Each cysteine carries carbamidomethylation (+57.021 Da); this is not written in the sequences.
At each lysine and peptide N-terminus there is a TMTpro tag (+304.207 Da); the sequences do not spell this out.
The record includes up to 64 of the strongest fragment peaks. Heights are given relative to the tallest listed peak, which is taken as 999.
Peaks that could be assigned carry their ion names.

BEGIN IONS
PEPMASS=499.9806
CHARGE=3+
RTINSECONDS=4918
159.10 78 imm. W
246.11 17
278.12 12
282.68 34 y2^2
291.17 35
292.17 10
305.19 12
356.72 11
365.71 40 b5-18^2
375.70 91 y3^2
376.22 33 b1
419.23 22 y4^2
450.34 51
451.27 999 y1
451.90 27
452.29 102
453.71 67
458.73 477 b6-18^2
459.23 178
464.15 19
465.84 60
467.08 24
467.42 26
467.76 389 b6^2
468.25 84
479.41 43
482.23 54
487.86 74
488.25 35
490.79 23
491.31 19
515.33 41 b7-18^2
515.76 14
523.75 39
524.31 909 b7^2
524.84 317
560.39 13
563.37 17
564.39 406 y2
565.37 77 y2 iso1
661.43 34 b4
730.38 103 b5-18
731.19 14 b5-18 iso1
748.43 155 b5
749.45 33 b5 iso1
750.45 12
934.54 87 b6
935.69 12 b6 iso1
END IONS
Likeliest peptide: ALATSWLK
Match probability: 0.99
Mods: only the fixed ones
Molecular formula: C58[13C]14H118N12[15N]4O17
Mass error: -0.8 ppm
Explained intensity: 74%
Cleavages seen: 5 of 7
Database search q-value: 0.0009
Taxon: Streptomyces formicae
Neutral mass: 1496.920 Da

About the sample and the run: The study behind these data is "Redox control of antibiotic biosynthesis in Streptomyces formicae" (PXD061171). Taxonomy: Streptomyces formicae. Biomass from SFM agar (5 days, cellophane) lysed in SDS, chloroform/methanol precipitation, trypsin digestion in SDC, TMT16plex labelling, pooled, high-pH reversed-phase fractionation, LC-MS/MS on Orbitrap Eclipse. Recorded for this sample: material: whole-cell biomass; medium: SFM agar; time: 5 days growth. Proteolysis: trypsin. Mass spectrometer: Orbitrap Eclipse. Fragmentation method: CID. Fragment m/z values are accurate only to about 0.5.